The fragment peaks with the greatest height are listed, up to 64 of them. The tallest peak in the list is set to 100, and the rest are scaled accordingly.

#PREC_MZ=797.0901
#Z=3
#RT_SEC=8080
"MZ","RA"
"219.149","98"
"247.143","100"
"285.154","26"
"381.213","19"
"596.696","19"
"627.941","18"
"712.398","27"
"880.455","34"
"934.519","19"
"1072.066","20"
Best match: VFVGQVPHEVTQDQIFALFSK
Est. probability: 60%
Other possibilities: none of these (40%)
Peak assignments: 219.149 = a2 | 247.143 = b2 | 285.154 = int VGQ | 381.213 = y3 | 712.398 = y6 | 880.455 = y15^2+ | 1072.066 = y19^2+

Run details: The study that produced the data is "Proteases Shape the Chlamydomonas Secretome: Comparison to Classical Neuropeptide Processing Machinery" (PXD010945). The biological source of the sample is Chlamydomonas reinhardtii. Protease: trypsin. Acquisition instrument: Orbitrap Fusion.